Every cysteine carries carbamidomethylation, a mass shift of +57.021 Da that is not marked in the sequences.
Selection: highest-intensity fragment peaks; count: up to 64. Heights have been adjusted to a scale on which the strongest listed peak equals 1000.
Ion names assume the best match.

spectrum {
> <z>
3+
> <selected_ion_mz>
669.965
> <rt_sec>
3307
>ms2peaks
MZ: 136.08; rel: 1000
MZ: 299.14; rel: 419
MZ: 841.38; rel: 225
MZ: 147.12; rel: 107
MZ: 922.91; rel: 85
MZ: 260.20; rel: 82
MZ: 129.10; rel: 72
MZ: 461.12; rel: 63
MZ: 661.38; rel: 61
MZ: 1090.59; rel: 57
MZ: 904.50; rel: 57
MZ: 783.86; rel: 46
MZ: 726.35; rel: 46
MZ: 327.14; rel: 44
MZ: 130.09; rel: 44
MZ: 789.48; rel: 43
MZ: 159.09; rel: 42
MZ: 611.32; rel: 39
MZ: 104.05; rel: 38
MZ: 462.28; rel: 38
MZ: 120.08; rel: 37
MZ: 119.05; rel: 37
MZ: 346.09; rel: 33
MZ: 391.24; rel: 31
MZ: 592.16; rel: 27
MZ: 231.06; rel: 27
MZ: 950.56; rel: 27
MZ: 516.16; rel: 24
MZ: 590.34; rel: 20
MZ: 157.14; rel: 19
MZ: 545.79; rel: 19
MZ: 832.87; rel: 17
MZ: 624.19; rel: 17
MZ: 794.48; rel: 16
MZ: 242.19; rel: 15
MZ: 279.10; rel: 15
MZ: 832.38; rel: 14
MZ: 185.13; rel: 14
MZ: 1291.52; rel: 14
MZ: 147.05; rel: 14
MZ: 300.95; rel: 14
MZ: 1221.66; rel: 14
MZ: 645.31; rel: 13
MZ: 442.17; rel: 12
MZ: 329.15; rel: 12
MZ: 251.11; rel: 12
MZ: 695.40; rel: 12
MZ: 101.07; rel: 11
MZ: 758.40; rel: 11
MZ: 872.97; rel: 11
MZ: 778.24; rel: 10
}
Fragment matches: 147.12 [y_1]; 260.20 [y_2]; 391.24 [y_3]; 462.28 [y_4]; 590.34 [y_5]; 661.38 [y_6]; 789.48 [y_7]; 904.50 [y_8]; 1090.59 [y_9]; 545.79 [y_9++]; 611.32 [y_10++]; 726.35 [y_12++]; 783.86 [y_13++]; 841.38 [y_14++]; 922.91 [y_15++]; 327.14 [b_2]; 442.17 [b_3]; 129.10 [y_1-H2O]; 130.09 [y_1-NH3]; 242.19 [y_2-H2O]; 832.87 [y_14-NH3++]; 299.14 [a_2]; 231.06 [DD internal]; 251.11 [YD-CO internal]; 279.10 [YD internal]; 346.09 [DDD internal]; 461.12 [DDDD internal]; 101.07 [Imm-Q]; 104.05 [Imm-M]; 136.08 [Imm-Y]; 159.09 [Imm-W]
Top hit: YYDDDDMWDKAQAMLK
ID confidence: high
Competing matches: none found
Chemical formula: C88H126N20O30S2
Explained intensity: 89%
Backbone bonds with an ion: 14 of 15
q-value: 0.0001
Taxon: Brochothrix thermosphacta
Precursor neutral mass: 2006.873 Da
Order not shown by the fragments: none

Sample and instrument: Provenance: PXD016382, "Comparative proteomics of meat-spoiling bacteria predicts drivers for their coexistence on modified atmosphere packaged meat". Sample details: material: bacterial cells; medium: meat simulation medium; time: exponential growth phase. Peptides were produced with trypsin as the protease. Precursors were fragmented using HCD; instrument: Q Exactive HF-X.